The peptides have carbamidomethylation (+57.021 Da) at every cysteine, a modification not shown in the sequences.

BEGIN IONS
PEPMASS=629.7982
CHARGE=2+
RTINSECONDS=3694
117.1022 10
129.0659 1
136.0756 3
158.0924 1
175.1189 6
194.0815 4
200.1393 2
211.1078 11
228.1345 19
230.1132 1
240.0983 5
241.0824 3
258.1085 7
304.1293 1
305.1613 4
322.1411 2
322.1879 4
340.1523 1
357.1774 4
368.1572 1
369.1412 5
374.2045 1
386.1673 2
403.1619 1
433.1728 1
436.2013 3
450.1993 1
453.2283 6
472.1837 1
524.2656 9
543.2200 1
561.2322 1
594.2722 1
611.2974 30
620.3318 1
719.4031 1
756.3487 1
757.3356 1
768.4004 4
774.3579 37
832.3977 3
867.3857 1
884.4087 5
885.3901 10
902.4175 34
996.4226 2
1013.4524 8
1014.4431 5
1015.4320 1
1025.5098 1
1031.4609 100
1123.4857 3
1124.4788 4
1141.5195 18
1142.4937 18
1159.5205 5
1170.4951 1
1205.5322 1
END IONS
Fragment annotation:
y1 175.1189
y2 322.1879
y3 453.2283
y4 524.2656
y5 611.2974
y6 774.3579
y7 902.4175
y8 1031.4609
y9 1159.5205
b2 228.1345
b3 357.1774
y1-NH3 158.0924
y2-NH3 305.1613
y3-NH3 436.2013
y5-NH3 594.2722
y6-H2O 756.3487
y6-NH3 757.3356
y7-H2O 884.4087
y7-NH3 885.3901
y8-H2O 1013.4524
y8-NH3 1014.4431
y9-H2O 1141.5195
y9-NH3 1142.4937
b2-NH3 211.1078
b3-NH3 340.1523
a2 200.1393
internal-QE-CO 230.1132
internal-QE-H2O 240.0983
internal-QE 258.1085
internal-YSA-H2O 304.1293
internal-YSA 322.1411
internal-QEQ-H2O 368.1572
internal-QEQ 386.1673
internal-QYSA 450.1993
Y immonium 136.0756
Sequences that fit:
* VQEQYSAMFR | 99%
Modified residues: none
Formula: C55H83N15O17S
Monoisotopic mass: 1257.5812 Da
Cleavages seen: 9 of 9
Neutral mass: 1257.582 Da
Order not fixed by the main ion series: none

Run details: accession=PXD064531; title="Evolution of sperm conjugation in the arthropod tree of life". Sample details: organism: Cuerna striata; material: spermatostyles (pooled from several males); extract: SDS-PAGE gel slice, in-gel tryptic digest; fraction: gel slice 3. Protein cleavage by trypsin. Mass spectrometer used: Orbitrap Fusion Lumos.